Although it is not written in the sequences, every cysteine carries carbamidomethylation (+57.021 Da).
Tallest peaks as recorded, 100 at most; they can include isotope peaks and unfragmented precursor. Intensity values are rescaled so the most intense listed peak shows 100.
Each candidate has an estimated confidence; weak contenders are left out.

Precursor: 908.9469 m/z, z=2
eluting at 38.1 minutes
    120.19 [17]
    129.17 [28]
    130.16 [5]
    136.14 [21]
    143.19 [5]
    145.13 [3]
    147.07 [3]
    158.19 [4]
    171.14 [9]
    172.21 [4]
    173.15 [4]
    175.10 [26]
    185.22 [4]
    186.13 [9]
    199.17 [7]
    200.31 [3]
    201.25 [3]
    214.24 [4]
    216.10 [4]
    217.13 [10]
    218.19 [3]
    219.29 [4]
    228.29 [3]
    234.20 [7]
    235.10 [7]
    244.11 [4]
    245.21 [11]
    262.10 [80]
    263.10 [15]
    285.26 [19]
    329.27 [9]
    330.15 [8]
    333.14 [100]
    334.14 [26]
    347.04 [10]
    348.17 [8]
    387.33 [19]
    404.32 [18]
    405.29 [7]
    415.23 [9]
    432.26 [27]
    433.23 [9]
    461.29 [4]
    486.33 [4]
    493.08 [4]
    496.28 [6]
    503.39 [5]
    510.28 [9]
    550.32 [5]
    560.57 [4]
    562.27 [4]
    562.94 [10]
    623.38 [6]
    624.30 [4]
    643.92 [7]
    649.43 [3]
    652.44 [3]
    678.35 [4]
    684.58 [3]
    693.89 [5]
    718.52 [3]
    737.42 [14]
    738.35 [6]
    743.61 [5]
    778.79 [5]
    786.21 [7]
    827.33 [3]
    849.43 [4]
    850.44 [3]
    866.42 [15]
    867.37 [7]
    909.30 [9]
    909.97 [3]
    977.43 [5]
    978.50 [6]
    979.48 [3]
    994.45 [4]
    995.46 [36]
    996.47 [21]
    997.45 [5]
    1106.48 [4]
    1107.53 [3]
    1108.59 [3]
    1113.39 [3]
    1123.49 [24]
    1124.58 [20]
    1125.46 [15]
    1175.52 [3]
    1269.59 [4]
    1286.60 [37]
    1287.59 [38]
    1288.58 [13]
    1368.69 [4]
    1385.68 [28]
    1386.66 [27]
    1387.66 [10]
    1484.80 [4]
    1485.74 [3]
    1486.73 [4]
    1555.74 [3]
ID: FNAVVYKEENLYGDR
Confidence in the match: secure
Elemental formula: C82H121N21O26 | Calculated mass: 1815.8792 Da | Intensity explained: 59% | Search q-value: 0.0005
Assigned peaks:
136.14: Y immonium
158.19: y(1)-NH3
175.10: y(1)
234.20: a(2)
244.11: b(2)-H2O
245.21: b(2)-NH3
262.10: b(2)
333.14: b(3)
347.04: y(3)
404.32: a(4)
415.23: b(4)-NH3
432.26: b(4)
433.23: b(4) M+1
503.39: a(5)
510.28: y(4)
562.27: y(9)²⁺
623.38: y(5)
643.92: y(10)²⁺
737.42: y(6)
738.35: y(6) M+1
849.43: y(7)-NH3
866.42: y(7)
867.37: y(7) M+1
977.43: y(8)-H2O
978.50: y(8)-NH3
979.48: y(8)-NH3 M+1
995.46: y(8)
996.47: y(8) M+1
1106.48: y(9)-NH3
1107.53: y(9)-NH3 M+1
1123.49: y(9)
1124.58: y(9) M+1
1269.59: y(10)-NH3
1286.60: y(10)
1368.69: y(11)-NH3
1385.68: y(11)
1386.66: y(11) M+1
1484.80: y(12)
1485.74: y(12) M+1
1555.74: y(13)

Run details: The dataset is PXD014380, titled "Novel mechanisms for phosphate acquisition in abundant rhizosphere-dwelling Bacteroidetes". Derived from Flavobacterium sp. 316. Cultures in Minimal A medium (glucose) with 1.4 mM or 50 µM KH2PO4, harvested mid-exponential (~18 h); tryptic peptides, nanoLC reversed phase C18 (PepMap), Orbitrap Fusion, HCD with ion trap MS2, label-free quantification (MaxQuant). Sample details: strain: DSM2064 (UW101); treatment: phosphate replete; dose: 1.4 mM KH2PO4; medium: Minimal A medium with glucose. The proteins were cleaved with trypsin. Tandem mass spectra were obtained on Orbitrap Fusion ETD. Low-resolution MS/MS; allow 0.5 m/z on fragment masses.